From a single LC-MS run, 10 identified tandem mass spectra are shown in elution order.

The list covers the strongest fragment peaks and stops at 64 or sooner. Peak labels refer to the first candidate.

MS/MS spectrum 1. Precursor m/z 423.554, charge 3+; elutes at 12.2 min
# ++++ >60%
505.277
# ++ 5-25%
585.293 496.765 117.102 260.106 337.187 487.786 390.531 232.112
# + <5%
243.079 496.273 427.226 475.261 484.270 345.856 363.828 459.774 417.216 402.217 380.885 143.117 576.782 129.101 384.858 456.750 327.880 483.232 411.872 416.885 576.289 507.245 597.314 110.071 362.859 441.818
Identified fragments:
y7^2+ 456.750
y8^2+ 505.277
y8^3+ 337.187
y9^2+ 585.293
y9^3+ 390.531
b2 260.106
y8-NH3^2+ 496.765
y9-NH3^2+ 576.782
a2 232.112
Peptide call: VC[+57.0215]PC[+57.0215]APRRPR
Assignment confidence: very likely
PTMs: carbamidomethylation on C2 and carbamidomethylation on C4
Calculated mass: 1267.6390 Da
Share of listed intensity explained: 70%
Measured neutral mass: 1267.640 Da

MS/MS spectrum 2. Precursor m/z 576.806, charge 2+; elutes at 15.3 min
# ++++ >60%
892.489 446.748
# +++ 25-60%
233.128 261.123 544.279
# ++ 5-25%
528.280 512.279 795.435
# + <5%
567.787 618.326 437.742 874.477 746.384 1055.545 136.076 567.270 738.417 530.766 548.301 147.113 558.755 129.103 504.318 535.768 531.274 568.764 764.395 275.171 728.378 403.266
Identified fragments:
y1 147.113
y2 275.171
y3 403.266
y4 504.318
y6 738.417
y7 795.435
y8 892.489
y8^2+ 446.748
y9 1055.545
y9^2+ 528.280
b2 261.123
y1-H2O 129.103
y8-H2O 874.477
y8-H2O^2+ 437.742
a2 233.128
internal PGYATK 618.326
immonium Y 136.076
Peptide call: PYPGYATKQK
Assignment confidence: near certain
PTMs: none
Calculated mass: 1151.5975 Da
Share of listed intensity explained: 82%
Measured neutral mass: 1151.597 Da

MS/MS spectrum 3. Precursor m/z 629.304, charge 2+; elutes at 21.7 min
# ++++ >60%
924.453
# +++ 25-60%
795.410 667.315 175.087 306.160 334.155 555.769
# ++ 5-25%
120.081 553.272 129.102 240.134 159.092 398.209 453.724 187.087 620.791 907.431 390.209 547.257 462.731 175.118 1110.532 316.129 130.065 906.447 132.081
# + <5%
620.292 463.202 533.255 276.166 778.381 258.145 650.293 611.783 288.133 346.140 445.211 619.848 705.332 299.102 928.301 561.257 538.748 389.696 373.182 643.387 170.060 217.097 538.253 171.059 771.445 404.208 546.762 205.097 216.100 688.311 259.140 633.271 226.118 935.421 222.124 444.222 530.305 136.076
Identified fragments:
y1 175.118
y2 276.166
y3 390.209
y4 553.272
y5 667.315
y6 795.410
y6^2+ 398.209
y7 924.453
y7^2+ 462.731
y8 1110.532
y8^2+ 555.769
b2 334.155
b3 463.202
b5 705.332
y2-NH3 259.140
y3-NH3 373.182
y5-NH3 650.293
y6-NH3 778.381
y6-NH3^2+ 389.696
y7-H2O 906.447
y7-NH3 907.431
y7-H2O^2+ 453.724
y8-H2O^2+ 546.762
y8-NH3^2+ 547.257
b5-NH3 688.311
a2 306.160
precursor-NH3^2+ 620.791
internal EK-H2O 240.134
internal EK 258.145
internal WE-CO 288.133
internal WE 316.129
internal WEK 444.222
immonium F 120.081
immonium Y 136.076
immonium W 159.092
Peptide call: FWEKNYNTR
Assignment confidence: near certain
PTMs: none
Calculated mass: 1256.5938 Da
Share of listed intensity explained: 79%
Measured neutral mass: 1256.593 Da

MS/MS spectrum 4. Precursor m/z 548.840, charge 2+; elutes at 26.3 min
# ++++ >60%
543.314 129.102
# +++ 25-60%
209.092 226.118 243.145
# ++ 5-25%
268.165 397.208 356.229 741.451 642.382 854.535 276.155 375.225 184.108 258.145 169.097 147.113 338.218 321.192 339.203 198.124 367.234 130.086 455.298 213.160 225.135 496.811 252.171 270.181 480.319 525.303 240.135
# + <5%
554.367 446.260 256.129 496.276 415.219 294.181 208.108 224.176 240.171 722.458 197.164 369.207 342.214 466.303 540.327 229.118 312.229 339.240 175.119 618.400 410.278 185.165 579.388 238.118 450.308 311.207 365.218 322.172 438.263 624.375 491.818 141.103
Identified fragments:
y1 147.113
y2 276.155
y3 375.225
y4 446.260
y5 543.314
y6 642.382
y7 741.451
y8 854.535
y9^2+ 491.818
b2 243.145
b3 356.229
b4 455.298
b5 554.367
b7 722.458
y1-H2O 129.102
y1-NH3 130.086
y2-H2O 258.145
y5-H2O 525.303
y6-H2O 624.375
b2-H2O 225.135
b2-NH3 226.118
b3-H2O 338.218
b3-NH3 339.203
precursor-NH3^2+ 540.327
internal PA-CO 141.103
internal PA 169.097
internal LV-CO 185.165
internal LV 213.160
internal VE 229.118
internal VPA 268.165
internal LVV 312.229
internal VVPA 367.234
internal PAVE 397.208
Peptide call: NKLVVPAVEK
Assignment confidence: near certain
PTMs: none
Calculated mass: 1095.6652 Da
Share of listed intensity explained: 75%
Measured neutral mass: 1095.665 Da

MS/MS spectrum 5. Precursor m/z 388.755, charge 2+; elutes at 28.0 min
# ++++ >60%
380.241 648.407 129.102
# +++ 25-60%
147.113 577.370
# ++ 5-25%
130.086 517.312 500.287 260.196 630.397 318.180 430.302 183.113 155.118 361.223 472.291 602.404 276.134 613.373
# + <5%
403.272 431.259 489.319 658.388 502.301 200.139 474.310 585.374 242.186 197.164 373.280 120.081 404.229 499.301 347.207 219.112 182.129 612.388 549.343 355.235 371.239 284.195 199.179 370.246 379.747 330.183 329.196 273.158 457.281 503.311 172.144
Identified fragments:
y1 147.113
y2 260.196
y3 373.280
y4 430.302
y5 577.370
y6 648.407
b2 200.139
b3 347.207
b4 404.229
b5 517.312
b6 630.397
y1-H2O 129.102
y1-NH3 130.086
y2-H2O 242.186
b2-H2O 182.129
b2-NH3 183.113
b3-H2O 329.196
b3-NH3 330.183
b5-H2O 499.301
b5-NH3 500.287
b6-H2O 612.388
b6-NH3 613.373
a2 172.144
a5 489.319
a6 602.404
precursor-H2O^2+ 379.747
precursor-NH3^2+ 380.241
internal AF 219.112
internal AFG 276.134
internal GLI 284.195
internal FGL 318.180
immonium F 120.081
Peptide call: KAFGLIK
Assignment confidence: near certain
PTMs: none
Calculated mass: 775.4956 Da
Share of listed intensity explained: 89%
Measured neutral mass: 775.495 Da

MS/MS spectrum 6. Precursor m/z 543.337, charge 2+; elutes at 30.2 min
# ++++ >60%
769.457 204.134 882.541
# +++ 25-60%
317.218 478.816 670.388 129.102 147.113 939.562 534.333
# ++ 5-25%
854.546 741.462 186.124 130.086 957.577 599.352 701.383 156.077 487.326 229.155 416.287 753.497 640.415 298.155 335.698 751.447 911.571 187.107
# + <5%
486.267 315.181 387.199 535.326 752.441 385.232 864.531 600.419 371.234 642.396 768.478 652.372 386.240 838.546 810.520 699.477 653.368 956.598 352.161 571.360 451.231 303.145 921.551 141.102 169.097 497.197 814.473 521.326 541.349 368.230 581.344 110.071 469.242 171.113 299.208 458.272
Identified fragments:
y1 147.113
y2 204.134
y3 317.218
y4 416.287
y5 487.326
y7 699.477
y9^2+ 478.816
b3 387.199
b4 486.267
b5 599.352
b6 670.388
b6^2+ 335.698
b7 769.457
b7^2+ 385.232
b8 882.541
b9 939.562
y1-H2O 129.102
y1-NH3 130.086
y2-H2O 186.124
y2-NH3 187.107
y3-H2O 299.208
y8-NH3 838.546
b4-NH3 469.242
b5-H2O 581.344
b6-H2O 652.372
b6-NH3 653.368
b7-H2O 751.447
b8-H2O 864.531
b9-H2O 921.551
a4 458.272
a5 571.360
a6 642.396
a7 741.462
a8 854.546
a9 911.571
precursor-H2O^2+ 534.333
internal AV 171.113
Peptide call: ETRVIAVLGK
Assignment confidence: near certain
PTMs: none
Calculated mass: 1084.6604 Da
Share of listed intensity explained: 87%
Measured neutral mass: 1084.659 Da

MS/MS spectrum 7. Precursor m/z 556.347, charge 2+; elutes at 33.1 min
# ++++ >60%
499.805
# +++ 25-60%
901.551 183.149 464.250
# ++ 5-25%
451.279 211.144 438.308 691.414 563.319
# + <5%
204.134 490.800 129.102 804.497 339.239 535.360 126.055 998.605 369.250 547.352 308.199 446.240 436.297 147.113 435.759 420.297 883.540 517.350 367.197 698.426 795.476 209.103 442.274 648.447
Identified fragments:
y1 147.113
y2 204.134
y3 367.197
y4 464.250
y5 563.319
y6 691.414
y7 804.497
y8 901.551
y8^2+ 451.279
y9 998.605
y9^2+ 499.805
b2 211.144
b3 308.199
b6 648.447
y1-H2O 129.102
y4-H2O 446.240
a2 183.149
internal PIK 339.239
internal PIKV 438.308
internal PPIKV 535.360
internal PIKVPY 698.426
Peptide call: LPPIKVPYGK
Assignment confidence: near certain
PTMs: none
Calculated mass: 1110.6801 Da
Share of listed intensity explained: 93%
Measured neutral mass: 1110.679 Da

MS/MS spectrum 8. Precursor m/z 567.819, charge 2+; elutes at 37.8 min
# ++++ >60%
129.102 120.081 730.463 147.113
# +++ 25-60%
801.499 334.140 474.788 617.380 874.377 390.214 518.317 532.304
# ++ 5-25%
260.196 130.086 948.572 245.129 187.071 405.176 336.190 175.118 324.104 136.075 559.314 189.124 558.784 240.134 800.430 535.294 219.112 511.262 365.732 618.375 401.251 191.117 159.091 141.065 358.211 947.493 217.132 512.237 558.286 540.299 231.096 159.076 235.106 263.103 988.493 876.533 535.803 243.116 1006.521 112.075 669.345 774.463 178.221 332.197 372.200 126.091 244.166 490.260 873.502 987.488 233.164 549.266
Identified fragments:
y1 147.113
y3 390.214
y4 518.317
y5 617.380
y6 730.463
y6^2+ 365.732
y7 801.499
y7^2+ 401.251
y8 948.572
y8^2+ 474.788
y9^2+ 532.304
b2 187.071
b3 334.140
b4 405.176
y1-H2O 129.102
y1-NH3 130.086
a2 159.076
precursor-NH3^2+ 559.314
internal FA-CO 191.117
internal FA 219.112
internal DF-CO 235.106
internal DF 263.103
internal FAL 332.197
immonium F 120.081
immonium W 159.091
Peptide call: ADFALVKGWK
Assignment confidence: near certain
PTMs: none
Calculated mass: 1133.6233 Da
Share of listed intensity explained: 64%
Measured neutral mass: 1133.623 Da

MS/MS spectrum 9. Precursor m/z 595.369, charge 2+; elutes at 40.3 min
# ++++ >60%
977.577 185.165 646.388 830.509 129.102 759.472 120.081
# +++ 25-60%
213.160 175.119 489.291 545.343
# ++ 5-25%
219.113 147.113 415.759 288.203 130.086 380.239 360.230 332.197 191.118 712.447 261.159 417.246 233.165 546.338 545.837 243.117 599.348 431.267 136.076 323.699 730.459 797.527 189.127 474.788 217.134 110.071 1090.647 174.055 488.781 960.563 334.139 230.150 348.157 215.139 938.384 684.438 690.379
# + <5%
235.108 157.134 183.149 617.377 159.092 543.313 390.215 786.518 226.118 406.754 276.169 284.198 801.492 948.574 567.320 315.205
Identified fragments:
y1 175.119
y2 288.203
y3 417.246
y4 545.343
y5 646.388
y5^2+ 323.699
y6 759.472
y6^2+ 380.239
y7 830.509
y7^2+ 415.759
y8 977.577
y8^2+ 489.291
y9^2+ 545.837
b2 213.160
b3 360.230
b4 431.267
y7-H2O^2+ 406.754
a2 185.165
internal FA-CO 191.118
internal LT 215.139
internal FA 219.113
internal TK 230.150
internal LF-CO 233.165
internal LF 261.159
internal LFA 332.197
immonium F 120.081
y9^2+ isotope 546.338
Peptide call: VLFALTKEIR
Assignment confidence: near certain
PTMs: none
Calculated mass: 1188.7230 Da
Share of listed intensity explained: 73%
Measured neutral mass: 1188.723 Da

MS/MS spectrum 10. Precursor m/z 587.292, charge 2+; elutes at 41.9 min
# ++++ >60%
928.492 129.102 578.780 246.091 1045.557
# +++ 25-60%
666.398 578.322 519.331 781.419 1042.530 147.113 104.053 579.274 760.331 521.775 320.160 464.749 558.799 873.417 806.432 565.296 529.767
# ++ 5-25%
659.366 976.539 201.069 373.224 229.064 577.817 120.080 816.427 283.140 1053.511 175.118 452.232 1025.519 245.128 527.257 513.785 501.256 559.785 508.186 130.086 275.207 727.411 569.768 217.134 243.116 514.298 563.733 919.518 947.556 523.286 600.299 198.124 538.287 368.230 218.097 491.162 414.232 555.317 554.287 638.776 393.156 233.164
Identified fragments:
y1 147.113
y2 275.207
y4 519.331
y5 666.398
y6 781.419
y7 928.492
y7^2+ 464.749
y8 1042.530
y8^2+ 521.775
b2 246.091
b3 393.156
b4 508.186
y1-H2O 129.102
y1-NH3 130.086
y8-NH3 1025.519
b2-NH3 229.064
b4-NH3 491.162
a2 218.097
precursor-NH3^2+ 578.780
internal FP-CO 217.134
internal FP 245.128
internal PFK 373.224
immonium M 104.053
immonium F 120.080
Peptide call: MNFDFPFKK
Assignment confidence: near certain
PTMs: none
Calculated mass: 1172.5689 Da
Share of listed intensity explained: 53%
Measured neutral mass: 1172.569 Da

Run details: Sample conditions: run type: standard. Fragmentation: HCD. Material: synthetic peptides.